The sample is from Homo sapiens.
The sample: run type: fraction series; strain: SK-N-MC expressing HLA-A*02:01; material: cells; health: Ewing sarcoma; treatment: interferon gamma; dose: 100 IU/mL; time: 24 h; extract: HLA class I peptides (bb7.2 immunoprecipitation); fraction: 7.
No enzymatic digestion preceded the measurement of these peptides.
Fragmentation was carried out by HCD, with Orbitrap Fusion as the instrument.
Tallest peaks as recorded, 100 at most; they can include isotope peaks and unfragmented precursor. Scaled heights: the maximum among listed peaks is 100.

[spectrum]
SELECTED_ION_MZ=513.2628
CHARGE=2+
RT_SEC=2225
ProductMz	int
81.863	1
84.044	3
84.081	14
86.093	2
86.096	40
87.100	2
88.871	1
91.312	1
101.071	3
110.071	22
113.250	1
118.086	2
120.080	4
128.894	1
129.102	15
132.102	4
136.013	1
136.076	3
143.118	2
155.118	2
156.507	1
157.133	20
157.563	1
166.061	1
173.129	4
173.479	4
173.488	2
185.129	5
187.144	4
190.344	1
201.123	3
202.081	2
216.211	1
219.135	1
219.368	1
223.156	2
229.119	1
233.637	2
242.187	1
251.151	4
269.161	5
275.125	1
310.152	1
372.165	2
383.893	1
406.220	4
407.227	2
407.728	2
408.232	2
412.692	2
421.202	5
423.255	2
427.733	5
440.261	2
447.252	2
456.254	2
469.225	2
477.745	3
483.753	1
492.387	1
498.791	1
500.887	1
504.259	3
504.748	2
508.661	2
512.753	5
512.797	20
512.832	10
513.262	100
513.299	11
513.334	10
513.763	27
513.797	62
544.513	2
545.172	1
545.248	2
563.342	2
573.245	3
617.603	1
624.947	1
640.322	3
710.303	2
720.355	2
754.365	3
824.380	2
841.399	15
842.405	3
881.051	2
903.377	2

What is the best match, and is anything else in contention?
ALSNSFHHL (99%)

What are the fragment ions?
86.096 immonium L/I, 87.100 immonium L/I iso1, 110.071 immonium H, 120.080 immonium F, 132.102 y1, 157.133 a2, 173.129 LS-CO internal, 185.129 b2, 201.123 LS internal, 202.081 SN internal, 251.151 y2-H2O, 269.161 y2, 275.125 HH internal, 372.165 SFH internal, 406.220 y3, 407.227 y3 iso1, 412.692 y7-NH3^2, 421.202 y7^2, 477.745 y8^2, 504.259 prec-H2O^2, 504.748 prec-NH3^2, 513.262 prec^2, 513.763 prec^2 iso1, 640.322 y5, 754.365 y6, 841.399 y7, 842.405 y7 iso1